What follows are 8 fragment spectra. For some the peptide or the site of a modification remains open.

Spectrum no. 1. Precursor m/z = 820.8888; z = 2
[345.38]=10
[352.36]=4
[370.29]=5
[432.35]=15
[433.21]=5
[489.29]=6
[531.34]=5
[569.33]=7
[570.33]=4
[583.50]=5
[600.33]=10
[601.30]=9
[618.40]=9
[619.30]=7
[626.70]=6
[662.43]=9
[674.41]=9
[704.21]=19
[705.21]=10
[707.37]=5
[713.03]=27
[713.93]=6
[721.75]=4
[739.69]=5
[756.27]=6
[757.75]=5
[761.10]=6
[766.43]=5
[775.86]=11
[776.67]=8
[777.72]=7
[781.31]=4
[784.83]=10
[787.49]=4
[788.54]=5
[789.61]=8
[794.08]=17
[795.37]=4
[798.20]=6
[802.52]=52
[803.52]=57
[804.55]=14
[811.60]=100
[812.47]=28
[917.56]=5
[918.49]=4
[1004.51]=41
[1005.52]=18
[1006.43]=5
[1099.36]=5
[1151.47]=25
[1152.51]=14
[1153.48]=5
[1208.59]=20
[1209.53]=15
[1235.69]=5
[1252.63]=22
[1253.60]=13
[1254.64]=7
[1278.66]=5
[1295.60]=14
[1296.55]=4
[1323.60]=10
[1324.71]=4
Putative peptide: TNTATFSNSFHSPTK isolated at M+1, 0.99
Calculated mass: 1638.7638 Da; Measured neutral mass: 1639.763 Da (M+1 peak)
Identified fragments:
| m/z | ion |
|---|---|
| 811.60 | precursor-H2O++ |
| 803.52 | y7+ |
| 1004.51 | y9+ |
| 713.03 | y13++ |
| 1151.47 | y10+ |
| 1252.63 | y11+ |
| 1208.59 | b11+ |
| 1005.52 | y9+ isotope |
| 432.35 | y4+ |
| 1209.53 | b11+ isotope |
| 1152.51 | y10+ isotope |
| 1295.60 | b12+ |
| 804.55 | y7+ isotope |
| 1253.60 | y11+ isotope |
| 1323.60 | y12+ |
| 345.38 | y3+ |
| 618.40 | b6-H2O+ |
| 662.43 | y12++ |
| 569.33 | y5+ |
| 489.29 | b5+ |
| 1278.66 | b12-NH3+ |
| 370.29 | b4-H2O+ |
| 917.56 | y8+ |
| 1235.69 | y11-NH3+ |
| 433.21 | y4+ isotope |
| 1324.71 | y12+ isotope |
| 1296.55 | b12+ isotope |

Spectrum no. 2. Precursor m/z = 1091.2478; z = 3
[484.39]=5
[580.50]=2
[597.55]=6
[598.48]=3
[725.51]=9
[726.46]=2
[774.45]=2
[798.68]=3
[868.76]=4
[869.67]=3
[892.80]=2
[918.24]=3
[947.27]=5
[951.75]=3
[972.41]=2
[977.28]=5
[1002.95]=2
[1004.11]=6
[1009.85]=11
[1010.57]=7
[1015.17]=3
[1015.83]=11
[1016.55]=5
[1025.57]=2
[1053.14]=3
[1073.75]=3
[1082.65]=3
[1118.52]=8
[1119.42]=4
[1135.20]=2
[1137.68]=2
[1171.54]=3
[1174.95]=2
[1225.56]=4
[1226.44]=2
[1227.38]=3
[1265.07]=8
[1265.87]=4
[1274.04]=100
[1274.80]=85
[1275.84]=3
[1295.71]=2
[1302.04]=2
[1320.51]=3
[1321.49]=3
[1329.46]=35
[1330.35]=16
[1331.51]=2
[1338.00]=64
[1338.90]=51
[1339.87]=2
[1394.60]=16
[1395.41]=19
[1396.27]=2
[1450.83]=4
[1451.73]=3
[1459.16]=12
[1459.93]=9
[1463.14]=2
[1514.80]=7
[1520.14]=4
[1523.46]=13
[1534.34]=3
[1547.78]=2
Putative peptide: no confident match
Measured neutral mass: 3270.722 Da

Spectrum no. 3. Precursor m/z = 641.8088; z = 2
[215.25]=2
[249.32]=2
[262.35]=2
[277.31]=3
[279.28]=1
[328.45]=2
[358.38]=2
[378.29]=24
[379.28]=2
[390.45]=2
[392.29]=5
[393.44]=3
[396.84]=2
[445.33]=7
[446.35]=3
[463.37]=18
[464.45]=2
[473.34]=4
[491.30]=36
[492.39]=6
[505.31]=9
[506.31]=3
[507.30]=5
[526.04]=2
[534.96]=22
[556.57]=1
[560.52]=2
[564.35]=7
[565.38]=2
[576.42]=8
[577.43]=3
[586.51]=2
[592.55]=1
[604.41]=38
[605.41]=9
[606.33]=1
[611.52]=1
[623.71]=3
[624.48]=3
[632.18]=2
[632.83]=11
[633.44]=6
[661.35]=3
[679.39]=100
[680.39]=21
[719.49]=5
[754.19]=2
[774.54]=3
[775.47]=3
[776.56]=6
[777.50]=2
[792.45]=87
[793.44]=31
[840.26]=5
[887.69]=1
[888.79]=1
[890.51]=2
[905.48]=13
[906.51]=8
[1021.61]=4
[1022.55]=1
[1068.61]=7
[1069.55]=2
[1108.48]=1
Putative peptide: VDYIIN[Deamidated]GNMSR, 0.99
Calculated mass: 1281.6023 Da; Measured neutral mass: 1281.603 Da
Identified fragments:
| m/z | ion |
|---|---|
| 679.39 | y6+ |
| 792.45 | y7+ |
| 604.41 | b5+ |
| 491.30 | b4+ |
| 793.44 | y7+ isotope |
| 378.29 | b3+ |
| 534.96 | y9++ |
| 680.39 | y6+ isotope |
| 463.37 | a4+ |
| 905.48 | y8+ |
| 632.83 | precursor-H2O++ |
| 605.41 | b5+ isotope |
| 906.51 | y8+ isotope |
| 576.42 | a5+ |
| 1068.61 | y9+ |
| 564.35 | y5+ |
| 776.56 | b7+ |
| 492.39 | b4+ isotope |
| 507.30 | y4+ |
| 719.49 | b6+ |
| 473.34 | b4-H2O+ |
| 1021.61 | b9+ |
| 774.54 | y7-H2O+ |
| 661.35 | y6-H2O+ |
| 396.84 | y7++ |
| 890.51 | b8+ |
| 379.28 | b3+ isotope |
| 262.35 | y2+ |
| 1069.55 | y9+ isotope |
| 565.38 | y5+ isotope |
| 777.50 | b7+ isotope |
| 1022.55 | b9+ isotope |

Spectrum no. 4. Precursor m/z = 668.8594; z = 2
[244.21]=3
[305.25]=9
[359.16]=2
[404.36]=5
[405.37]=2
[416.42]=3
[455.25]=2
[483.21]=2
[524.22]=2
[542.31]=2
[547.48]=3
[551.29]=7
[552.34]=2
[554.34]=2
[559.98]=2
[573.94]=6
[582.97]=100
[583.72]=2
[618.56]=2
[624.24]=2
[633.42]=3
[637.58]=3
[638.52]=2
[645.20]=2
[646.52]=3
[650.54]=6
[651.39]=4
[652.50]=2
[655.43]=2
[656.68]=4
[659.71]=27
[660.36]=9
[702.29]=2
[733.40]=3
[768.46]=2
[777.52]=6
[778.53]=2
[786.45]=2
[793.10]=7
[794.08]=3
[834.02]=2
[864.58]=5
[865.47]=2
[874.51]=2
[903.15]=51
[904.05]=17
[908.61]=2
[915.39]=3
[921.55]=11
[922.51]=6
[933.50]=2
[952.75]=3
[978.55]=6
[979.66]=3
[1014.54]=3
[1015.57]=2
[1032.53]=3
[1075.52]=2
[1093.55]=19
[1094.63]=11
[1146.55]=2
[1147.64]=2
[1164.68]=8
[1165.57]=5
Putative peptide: TAAN[Deamidated]GGSILFVGTK, 0.99
Calculated mass: 1335.7034 Da; Measured neutral mass: 1335.704 Da
Identified fragments:
| m/z | ion |
|---|---|
| 582.97 | y12++ |
| 659.71 | precursor-H2O++ |
| 1093.55 | y11+ |
| 1094.63 | y11+ isotope |
| 921.55 | y9+ |
| 305.25 | y3+ |
| 1164.68 | y12+ |
| 551.29 | y5+ |
| 922.51 | y9+ isotope |
| 978.55 | y10+ |
| 777.52 | y7+ |
| 864.58 | y8+ |
| 1165.57 | y12+ isotope |
| 404.36 | y4+ |
| 244.21 | b3+ |
| 1032.53 | b11+ |
| 979.66 | y10+ isotope |
| 646.52 | y6-H2O+ |
| 547.48 | y11++ |
| 915.39 | b10-H2O+ |
| 1014.54 | b11-H2O+ |
| 552.34 | y5+ isotope |
| 618.56 | y13++ |
| 865.47 | y8+ isotope |
| 359.16 | b4+ |
| 655.43 | b8-H2O+ |
| 933.50 | b10+ |
| 1146.55 | y12-H2O+ |
| 786.45 | b9+ |
| 542.31 | b7-H2O+ |
| 768.46 | b9-H2O+ |
| 778.53 | y7+ isotope |
| 405.37 | y4+ isotope |
| 455.25 | b6-H2O+ |

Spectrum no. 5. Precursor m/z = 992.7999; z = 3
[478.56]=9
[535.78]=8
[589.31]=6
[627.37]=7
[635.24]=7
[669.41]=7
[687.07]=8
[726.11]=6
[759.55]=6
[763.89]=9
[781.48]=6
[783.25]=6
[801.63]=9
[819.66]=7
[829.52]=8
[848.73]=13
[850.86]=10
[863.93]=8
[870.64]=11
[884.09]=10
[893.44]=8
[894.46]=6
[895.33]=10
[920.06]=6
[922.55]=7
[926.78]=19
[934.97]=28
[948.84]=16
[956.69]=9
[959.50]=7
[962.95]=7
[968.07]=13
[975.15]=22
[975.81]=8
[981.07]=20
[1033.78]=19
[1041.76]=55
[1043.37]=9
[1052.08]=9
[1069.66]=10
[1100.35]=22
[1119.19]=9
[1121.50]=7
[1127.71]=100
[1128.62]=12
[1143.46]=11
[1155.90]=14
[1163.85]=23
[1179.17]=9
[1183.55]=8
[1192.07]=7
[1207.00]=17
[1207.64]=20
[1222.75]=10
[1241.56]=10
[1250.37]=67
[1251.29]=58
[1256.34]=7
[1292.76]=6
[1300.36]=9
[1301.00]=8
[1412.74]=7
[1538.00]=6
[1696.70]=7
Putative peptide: SGFSVSSAGDVNGDGLDDLIIGAHSANN[Deamidated]TGK, 0.40; alternatively SGFSVSSAGDVNGDGLDDLIIGAHSAN[Deamidated]NTGK, 0.35
Positional isomers that this scan does not fully resolve.
Measured neutral mass: 2975.378 Da
Identified fragments for the first candidate:
| m/z | ion |
|---|---|
| 1127.71 | y23++ |
| 1250.37 | y26++ |
| 1041.76 | y21++ |
| 934.97 | y19++ |
| 1207.00 | y25++ |
| 1143.46 | b24++ |
| 895.33 | b10+ |
| 763.89 | y15++ |
| 829.52 | y8+ |
| 1183.55 | y12+ |
| 535.78 | y11++ |
| 669.41 | b15++ |
| 1696.70 | y17+ |
| 726.11 | b16++ |
| 783.25 | b17++ |

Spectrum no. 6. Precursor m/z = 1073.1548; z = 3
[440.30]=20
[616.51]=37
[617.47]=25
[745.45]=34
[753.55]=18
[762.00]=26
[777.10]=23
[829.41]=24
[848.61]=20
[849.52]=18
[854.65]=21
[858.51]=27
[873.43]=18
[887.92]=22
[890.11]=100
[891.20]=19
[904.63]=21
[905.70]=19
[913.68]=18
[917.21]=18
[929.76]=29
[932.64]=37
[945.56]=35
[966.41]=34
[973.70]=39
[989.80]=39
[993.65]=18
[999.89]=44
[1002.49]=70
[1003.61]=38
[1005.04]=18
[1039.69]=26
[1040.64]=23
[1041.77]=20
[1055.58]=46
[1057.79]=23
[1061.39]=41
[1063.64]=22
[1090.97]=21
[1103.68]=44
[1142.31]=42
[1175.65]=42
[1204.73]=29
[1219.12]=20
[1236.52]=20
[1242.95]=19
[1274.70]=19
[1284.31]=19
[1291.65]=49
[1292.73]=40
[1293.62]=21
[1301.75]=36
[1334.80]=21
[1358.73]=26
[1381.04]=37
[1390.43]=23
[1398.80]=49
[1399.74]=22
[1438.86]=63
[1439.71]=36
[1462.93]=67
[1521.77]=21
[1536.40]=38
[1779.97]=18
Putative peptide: DSNGQSVSSAGDVNGDGLDDLIIGAYM[Oxidation]ANSAGK isolated at M+3, 0.45; alternatively DSNGQSVSSAGDVNGDGLDDLIIGAYM[Oxidation]AN[Deamidated]SAGK isolated at M+2, 0.10
Either deamidation, or the instrument picked a heavier isotope.
Measured neutral mass: 3216.443 Da (M+3 peak)
Identified fragments for the first candidate:
| m/z | ion |
|---|---|
| 1002.49 | b21++ |
| 1055.58 | y21++ |
| 1204.73 | b13+ |
| 1334.80 | b27++ |
| 993.65 | b21-H2O++ |

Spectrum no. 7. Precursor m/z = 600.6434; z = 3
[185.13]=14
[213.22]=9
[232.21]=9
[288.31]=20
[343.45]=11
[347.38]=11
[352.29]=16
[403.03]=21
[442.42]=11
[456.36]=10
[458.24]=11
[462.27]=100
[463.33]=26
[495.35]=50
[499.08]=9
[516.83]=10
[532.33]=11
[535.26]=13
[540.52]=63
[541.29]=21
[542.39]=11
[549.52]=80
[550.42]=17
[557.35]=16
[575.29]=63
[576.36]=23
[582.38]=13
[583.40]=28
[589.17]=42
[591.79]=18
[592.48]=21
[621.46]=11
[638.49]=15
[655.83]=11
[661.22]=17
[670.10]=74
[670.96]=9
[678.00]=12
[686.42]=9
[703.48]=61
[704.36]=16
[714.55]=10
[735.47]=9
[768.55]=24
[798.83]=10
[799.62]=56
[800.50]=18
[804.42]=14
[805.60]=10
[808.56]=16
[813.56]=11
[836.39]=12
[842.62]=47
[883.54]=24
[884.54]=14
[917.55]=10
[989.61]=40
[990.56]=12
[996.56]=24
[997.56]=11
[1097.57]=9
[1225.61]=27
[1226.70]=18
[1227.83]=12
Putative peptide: LAGADLNLDLTQIDN[Deamidated]GR, 0.95
Calculated mass: 1798.9061 Da; Measured neutral mass: 1798.908 Da
Identified fragments:
| m/z | ion |
|---|---|
| 462.27 | y4+ |
| 549.52 | b11++ |
| 670.10 | b13++ |
| 575.29 | y5+ |
| 540.52 | b11-H2O++ |
| 703.48 | y6+ |
| 799.62 | y15-H2O++ |
| 1225.61 | b12+ |
| 463.33 | y4+ isotope |
| 883.54 | b9+ |
| 996.56 | b10+ |
| 768.55 | b8+ |
| 576.36 | y5+ isotope |
| 288.31 | y5++ |
| 1226.70 | b12+ isotope |
| 352.29 | y6++ |
| 557.35 | y5-H2O+ |
| 704.36 | y6+ isotope |
| 808.56 | y15++ |
| 185.13 | b2+ |
| 884.54 | b9+ isotope |
| 804.42 | y7+ |
| 678.00 | y12-H2O++ |
| 621.46 | y11-H2O++ |
| 442.42 | b9++ |
| 997.56 | b10+ isotope |
| 813.56 | b16++ |
| 516.83 | y9++ |
| 917.55 | y8+ |
| 499.08 | b10++ |
| 232.21 | y2+ |
| 1097.57 | b11+ |

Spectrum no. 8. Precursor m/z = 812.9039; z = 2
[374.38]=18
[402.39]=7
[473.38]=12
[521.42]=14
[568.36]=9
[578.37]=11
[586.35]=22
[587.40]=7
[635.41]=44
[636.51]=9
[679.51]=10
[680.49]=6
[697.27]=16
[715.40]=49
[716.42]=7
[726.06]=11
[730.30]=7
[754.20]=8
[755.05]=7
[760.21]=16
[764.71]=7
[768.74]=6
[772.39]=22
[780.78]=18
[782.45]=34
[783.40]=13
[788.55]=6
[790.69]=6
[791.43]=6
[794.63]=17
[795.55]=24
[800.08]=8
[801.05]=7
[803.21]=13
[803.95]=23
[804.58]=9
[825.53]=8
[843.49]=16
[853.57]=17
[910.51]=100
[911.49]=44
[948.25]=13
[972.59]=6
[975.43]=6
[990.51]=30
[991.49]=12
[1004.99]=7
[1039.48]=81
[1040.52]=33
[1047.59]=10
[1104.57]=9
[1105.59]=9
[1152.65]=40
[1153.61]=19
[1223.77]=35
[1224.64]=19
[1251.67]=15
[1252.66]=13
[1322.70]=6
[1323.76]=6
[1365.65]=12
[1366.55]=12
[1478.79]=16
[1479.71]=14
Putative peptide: SSQVALEGAM[Oxidation]GGFNLK, 0.99
Calculated mass: 1623.7927 Da; Measured neutral mass: 1623.793 Da; Cleavage: one end was not made by the enzyme
Identified fragments:
| m/z | ion |
|---|---|
| 910.51 | y9+ |
| 1039.48 | y10+ |
| 715.40 | b7+ |
| 635.41 | y6+ |
| 911.49 | y9+ isotope |
| 1152.65 | y11+ |
| 1223.77 | y12+ |
| 782.45 | y7+ |
| 1040.52 | y10+ isotope |
| 990.51 | b10+ |
| 803.95 | precursor-H2O++ |
| 586.35 | b6+ |
| 772.39 | b8+ |
| 1153.61 | y11+ isotope |
| 1224.64 | y12+ isotope |
| 374.38 | y3+ |
| 853.57 | y8+ |
| 1478.79 | b15+ |
| 843.49 | b9+ |
| 1251.67 | b13+ |
| 521.42 | y4+ |
| 1479.71 | b15+ isotope |
| 783.40 | y7+ isotope |
| 1252.66 | b13+ isotope |
| 991.49 | b10+ isotope |
| 1365.65 | b14+ |
| 1366.55 | b14+ isotope |
| 473.38 | b5+ |
| 726.06 | y14++ |
| 578.37 | y5+ |
| 1047.59 | b11+ |
| 1104.57 | b12+ |
| 636.51 | y6+ isotope |
| 568.36 | b6-H2O+ |
| 825.53 | b9-H2O+ |
| 716.42 | b7+ isotope |
| 402.39 | b4+ |
| 587.40 | b6+ isotope |
| 1322.70 | y13+ |
| 972.59 | b10-H2O+ |
| 1323.76 | y13+ isotope |

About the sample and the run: Organisms in this study: Bathymodiolus thermophilus and Bathymodiolus azoricus. Sample details: material: gill tissue. The peptides result from digestion with trypsin. Fragment masses are of low resolution, good to about 0.5 m/z.